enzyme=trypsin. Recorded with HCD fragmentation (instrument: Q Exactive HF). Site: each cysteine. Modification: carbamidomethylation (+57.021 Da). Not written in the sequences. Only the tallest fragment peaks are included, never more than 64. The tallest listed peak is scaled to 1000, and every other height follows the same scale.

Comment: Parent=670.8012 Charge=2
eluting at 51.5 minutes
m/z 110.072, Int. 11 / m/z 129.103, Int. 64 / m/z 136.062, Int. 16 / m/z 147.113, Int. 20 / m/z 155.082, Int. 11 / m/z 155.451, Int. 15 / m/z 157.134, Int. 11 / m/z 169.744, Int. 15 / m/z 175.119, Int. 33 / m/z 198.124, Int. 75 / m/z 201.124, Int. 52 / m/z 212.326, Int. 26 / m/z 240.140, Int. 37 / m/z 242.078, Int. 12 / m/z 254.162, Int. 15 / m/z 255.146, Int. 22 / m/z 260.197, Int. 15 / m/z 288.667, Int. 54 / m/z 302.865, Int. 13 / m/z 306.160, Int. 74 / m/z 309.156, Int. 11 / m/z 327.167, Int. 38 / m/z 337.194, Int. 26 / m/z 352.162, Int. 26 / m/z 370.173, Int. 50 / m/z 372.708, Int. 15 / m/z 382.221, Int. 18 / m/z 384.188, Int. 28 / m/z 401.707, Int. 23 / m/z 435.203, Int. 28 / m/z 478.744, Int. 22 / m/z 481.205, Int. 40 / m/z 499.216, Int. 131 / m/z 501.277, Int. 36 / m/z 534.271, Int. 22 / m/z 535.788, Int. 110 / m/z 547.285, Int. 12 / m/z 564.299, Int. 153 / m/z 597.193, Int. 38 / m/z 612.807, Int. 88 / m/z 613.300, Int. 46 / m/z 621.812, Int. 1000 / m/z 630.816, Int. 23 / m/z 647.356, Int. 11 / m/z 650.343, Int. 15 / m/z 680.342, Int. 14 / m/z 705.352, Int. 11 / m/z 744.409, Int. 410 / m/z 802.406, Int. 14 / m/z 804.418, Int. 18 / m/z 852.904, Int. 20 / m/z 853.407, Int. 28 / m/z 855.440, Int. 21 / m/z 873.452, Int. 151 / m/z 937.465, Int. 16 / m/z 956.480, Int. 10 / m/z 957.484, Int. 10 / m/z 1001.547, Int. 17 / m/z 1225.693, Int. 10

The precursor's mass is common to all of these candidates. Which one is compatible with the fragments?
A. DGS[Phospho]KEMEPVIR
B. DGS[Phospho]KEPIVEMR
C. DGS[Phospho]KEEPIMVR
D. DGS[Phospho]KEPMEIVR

Answer: B
Matches among the b and y ions: 7 for A, 11 for B, 7 for C and 8 for D.

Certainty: secure
Ion assignments: y1 +R at 175.119; y2 +M at 306.160; y3 +E at 435.203; y4 +V at 534.271; y5 +I at 647.356; y6 +P at 744.409; y6++ at 372.708; y7 +E at 873.452; y8 +K at 1001.547; y8++ at 501.277; b5 at 597.193; y7-H2O at 855.440; y9-H3PO4++ at 535.788; y10-H3PO4++ at 564.299; b3-H3PO4 at 242.078; b4-H3PO4 at 370.173; b5-H3PO4 at 499.216; b9-H3PO4 at 937.465; precursor-H3PO4++ at 621.812